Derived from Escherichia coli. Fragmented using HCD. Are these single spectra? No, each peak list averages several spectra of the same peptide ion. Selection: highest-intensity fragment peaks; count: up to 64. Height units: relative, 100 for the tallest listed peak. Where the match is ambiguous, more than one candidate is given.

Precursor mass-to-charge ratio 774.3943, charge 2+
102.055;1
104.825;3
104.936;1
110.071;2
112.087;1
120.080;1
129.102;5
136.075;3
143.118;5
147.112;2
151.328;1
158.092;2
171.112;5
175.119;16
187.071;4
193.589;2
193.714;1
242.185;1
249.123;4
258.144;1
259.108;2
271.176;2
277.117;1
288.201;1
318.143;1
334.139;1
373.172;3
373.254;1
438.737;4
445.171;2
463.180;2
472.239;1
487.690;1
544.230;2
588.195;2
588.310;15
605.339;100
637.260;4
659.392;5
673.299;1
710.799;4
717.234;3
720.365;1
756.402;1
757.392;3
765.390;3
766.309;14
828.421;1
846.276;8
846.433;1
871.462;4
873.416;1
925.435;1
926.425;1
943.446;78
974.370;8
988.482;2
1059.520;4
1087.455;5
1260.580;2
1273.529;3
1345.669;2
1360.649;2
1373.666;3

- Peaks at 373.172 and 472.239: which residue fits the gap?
  A residue mass of 99.068, that of valine (V), matches the observed gap of 99.067.

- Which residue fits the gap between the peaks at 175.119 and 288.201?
  The spacing comes out at 113.082. That corresponds to leucine or isoleucine (L/I), residue mass 113.084.

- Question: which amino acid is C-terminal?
  Arginine (R)

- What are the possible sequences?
  AVSDVAERDPGYLR
Certainty: 99%

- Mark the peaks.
  175.119 -> y1, 288.201 -> y2, 605.339 -> y5, 720.365 -> y6, 438.737 -> y7++, 588.310 -> y10++, 171.112 -> b2, 258.144 -> b3, 373.172 -> b4, 472.239 -> b5, 828.421 -> b8, 943.446 -> b9, 1260.580 -> b12, 1373.666 -> b13, 158.092 -> y1-NH3, 271.176 -> y2-NH3, 988.482 -> y8-NH3, 1059.520 -> y9-NH3, 1360.649 -> y12-NH3, 925.435 -> b9-H2O, 926.425 -> b9-NH3, 143.118 -> a2, 1345.669 -> a13, 765.390 -> precursor-H2O++, 318.143 -> PGY internal, 102.055 -> immonium E, 112.087 -> immonium R-NH3, 136.075 -> immonium Y

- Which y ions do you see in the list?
  y1, y2, y5, y6, y7 and y10.